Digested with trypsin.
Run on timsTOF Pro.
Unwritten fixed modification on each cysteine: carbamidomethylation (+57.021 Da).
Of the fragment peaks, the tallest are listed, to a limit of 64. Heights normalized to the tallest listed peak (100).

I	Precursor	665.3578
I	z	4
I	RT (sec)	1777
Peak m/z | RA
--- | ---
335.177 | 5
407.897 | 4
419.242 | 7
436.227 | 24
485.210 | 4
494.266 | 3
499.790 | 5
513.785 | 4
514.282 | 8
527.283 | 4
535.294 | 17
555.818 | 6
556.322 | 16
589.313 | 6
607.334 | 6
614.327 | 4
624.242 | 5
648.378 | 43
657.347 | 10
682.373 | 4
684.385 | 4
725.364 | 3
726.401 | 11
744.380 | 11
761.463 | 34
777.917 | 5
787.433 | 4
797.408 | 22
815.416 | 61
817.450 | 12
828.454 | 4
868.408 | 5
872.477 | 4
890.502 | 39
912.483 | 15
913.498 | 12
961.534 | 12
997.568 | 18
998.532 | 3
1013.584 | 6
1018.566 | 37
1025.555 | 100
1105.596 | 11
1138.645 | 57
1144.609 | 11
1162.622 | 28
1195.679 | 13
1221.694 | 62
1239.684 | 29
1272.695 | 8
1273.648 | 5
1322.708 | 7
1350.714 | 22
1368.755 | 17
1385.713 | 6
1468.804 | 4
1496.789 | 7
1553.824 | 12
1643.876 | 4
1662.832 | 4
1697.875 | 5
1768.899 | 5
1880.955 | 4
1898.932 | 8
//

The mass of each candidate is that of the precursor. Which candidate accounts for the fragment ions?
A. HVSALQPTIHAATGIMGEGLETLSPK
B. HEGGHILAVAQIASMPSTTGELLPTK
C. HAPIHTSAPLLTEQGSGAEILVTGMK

Choice C (HAPIHTSAPLLTEQGSGAEILVTGMK).

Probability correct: 0.99
Peak labels:
m/z 335.177: y(3)
m/z 436.227: y(4)
m/z 535.294: y(5)
m/z 648.378: y(6)
m/z 761.463: y(7)
m/z 890.502: y(8)
m/z 961.534: y(9)
m/z 1018.566: y(10)
m/z 1105.596: y(11)
m/z 1162.622: y(12)
m/z 817.450: y(24)+++
m/z 419.242: b(4)
m/z 657.347: b(6)
m/z 744.380: b(7)
m/z 815.416: b(8)
m/z 912.483: b(9)
m/z 1025.555: b(10)
m/z 1138.645: b(11)
m/z 1239.684: b(12)
m/z 1496.789: b(14)
m/z 1553.824: b(15)
m/z 1697.875: b(17)
m/z 1768.899: b(18)
m/z 1144.609: y(12)-H2O
m/z 1273.648: y(13)-NH3
m/z 913.498: y(18)-H2O++
m/z 797.408: b(8)-H2O
m/z 1221.694: b(12)-H2O
m/z 1350.714: b(13)-H2O
m/z 997.568: a(10)
m/z 1468.804: a(14)